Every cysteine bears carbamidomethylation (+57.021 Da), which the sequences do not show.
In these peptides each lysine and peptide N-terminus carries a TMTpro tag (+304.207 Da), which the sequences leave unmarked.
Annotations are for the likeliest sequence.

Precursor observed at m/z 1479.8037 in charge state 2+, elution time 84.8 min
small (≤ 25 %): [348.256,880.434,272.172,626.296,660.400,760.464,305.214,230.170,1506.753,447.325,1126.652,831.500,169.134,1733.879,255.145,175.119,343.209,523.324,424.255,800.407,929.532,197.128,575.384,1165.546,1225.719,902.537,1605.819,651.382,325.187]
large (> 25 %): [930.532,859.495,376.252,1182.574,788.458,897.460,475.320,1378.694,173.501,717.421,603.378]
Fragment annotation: 175.12 = y1, 272.17 = y2, 343.21 = y3, 800.41 = y7, 897.46 = y8, 1182.57 = y11, 1378.69 = y13, 1506.75 = y14, 1605.82 = y15, 1733.88 = y17, 376.25 = b1, 475.32 = b2, 603.38 = b3, 660.40 = b4, 717.42 = b5, 788.46 = b6, 859.50 = b7, 930.53 = b8, 1126.65 = b10, 1225.72 = b11, 255.15 = y2-NH3, 880.43 = y8-NH3, 1165.55 = y11-NH3, 348.26 = a1, 447.33 = a2, 575.38 = a3, 760.46 = a6, 831.50 = a7, 902.54 = a8, 169.13 = internal PV-CO, 197.13 = internal PV, 325.19 = internal VQP, 424.26 = internal VQPV, 523.32 = internal PVVGAV, 626.30 = internal PPMTQA, 305.21 = cleaved tag
Best match: AVQGGAAAPVVGAVQPVPGMPPMTQAPR
Conf.: firm, 99%
Monoisotopic mass: 2957.5904 Da
Error: +0.8 ppm
Matched intensity: 93%
Bond coverage: 19 of 27
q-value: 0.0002
Stretches of unproven order: P9-V10, G12-A13, P16-V17, P18-M20, P22-Q25

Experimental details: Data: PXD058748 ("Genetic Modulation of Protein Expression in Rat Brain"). Species: Rattus norvegicus. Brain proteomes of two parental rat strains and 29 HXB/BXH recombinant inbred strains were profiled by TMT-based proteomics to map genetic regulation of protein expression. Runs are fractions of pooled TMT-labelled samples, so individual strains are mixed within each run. Experimental condition: material: whole brain. The sample was digested using trypsin. Spectra were acquired by HCD fragmentation; the instrument was Orbitrap Fusion.